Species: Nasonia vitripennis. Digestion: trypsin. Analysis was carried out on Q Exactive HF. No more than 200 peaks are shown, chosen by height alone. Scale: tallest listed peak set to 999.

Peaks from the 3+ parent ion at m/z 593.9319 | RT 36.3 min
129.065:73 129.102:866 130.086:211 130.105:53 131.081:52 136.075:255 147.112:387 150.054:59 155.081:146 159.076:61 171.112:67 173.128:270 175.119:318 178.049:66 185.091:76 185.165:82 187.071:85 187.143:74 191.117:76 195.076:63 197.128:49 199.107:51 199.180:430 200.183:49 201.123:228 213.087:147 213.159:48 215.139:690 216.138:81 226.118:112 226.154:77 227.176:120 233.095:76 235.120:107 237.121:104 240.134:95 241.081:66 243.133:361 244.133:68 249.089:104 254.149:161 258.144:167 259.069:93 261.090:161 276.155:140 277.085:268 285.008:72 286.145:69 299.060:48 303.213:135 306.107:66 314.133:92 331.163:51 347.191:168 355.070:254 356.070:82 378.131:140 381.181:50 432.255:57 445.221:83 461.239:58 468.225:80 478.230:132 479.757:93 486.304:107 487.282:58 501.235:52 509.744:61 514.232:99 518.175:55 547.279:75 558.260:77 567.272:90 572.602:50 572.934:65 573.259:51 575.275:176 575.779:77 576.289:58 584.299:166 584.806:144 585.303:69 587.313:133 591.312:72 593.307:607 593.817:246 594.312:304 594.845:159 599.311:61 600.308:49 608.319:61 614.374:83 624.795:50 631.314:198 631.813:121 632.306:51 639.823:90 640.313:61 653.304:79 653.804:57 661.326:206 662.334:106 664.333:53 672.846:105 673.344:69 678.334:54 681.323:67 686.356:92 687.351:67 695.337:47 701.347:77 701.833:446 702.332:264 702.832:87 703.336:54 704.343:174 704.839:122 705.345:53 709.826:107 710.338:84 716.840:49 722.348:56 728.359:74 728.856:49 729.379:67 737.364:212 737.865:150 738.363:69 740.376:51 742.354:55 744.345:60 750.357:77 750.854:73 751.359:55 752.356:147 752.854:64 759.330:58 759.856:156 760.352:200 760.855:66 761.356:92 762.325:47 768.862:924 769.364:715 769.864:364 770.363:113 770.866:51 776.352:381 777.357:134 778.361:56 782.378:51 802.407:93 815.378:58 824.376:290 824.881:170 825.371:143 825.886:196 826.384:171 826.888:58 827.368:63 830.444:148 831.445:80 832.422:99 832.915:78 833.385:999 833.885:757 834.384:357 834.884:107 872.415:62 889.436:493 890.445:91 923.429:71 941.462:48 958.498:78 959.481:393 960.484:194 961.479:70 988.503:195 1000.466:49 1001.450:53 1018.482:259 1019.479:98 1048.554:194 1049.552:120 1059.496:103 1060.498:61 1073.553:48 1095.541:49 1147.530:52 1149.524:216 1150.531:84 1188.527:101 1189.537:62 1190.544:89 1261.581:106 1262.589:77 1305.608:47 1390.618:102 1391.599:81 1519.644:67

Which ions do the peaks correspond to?
y7 (889.436) | y12++ (701.833) | y6 (776.352) | y1 (175.119) | b2 (277.085) | y12++ isotope (702.332) | y8 (1018.482) | y9 (1149.524) | y5 (661.326) | b2-CH4SO (213.087) | y13++ (752.356) | b3 (378.131) | y2 (303.213) | y6 isotope (777.357) | y5 isotope (662.334) | a2 (249.089) | y8 isotope (1019.479) | b3-CH4SO (314.133) | y7 isotope (890.445) | b6-CH4SO (567.272) | y12++ 2nd isotope (702.832) | y9 isotope (1150.531) | y7++ (445.221) | y12+++ (468.225) | y11++ (653.304) | y4 (547.279) | precursor-CH4SO+++ isotope (572.934) | y13++ isotope (752.854) | y7-NH3 (872.415) | y8++ (509.744) | y6-NH3 (759.330) | y11++ isotope (653.804) | y3 (432.255) | y6 2nd isotope (778.361) | y12++ 3rd isotope (703.336) | y8-NH3 (1001.450) | y5++ (331.163) | y10++ (624.795) | precursor-CH4SO+++ (572.602) | y8-H2O (1000.466) | y11 (1305.608)

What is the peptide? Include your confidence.
M[Oxidation]ETPGVMEIDNDEKR (0.99)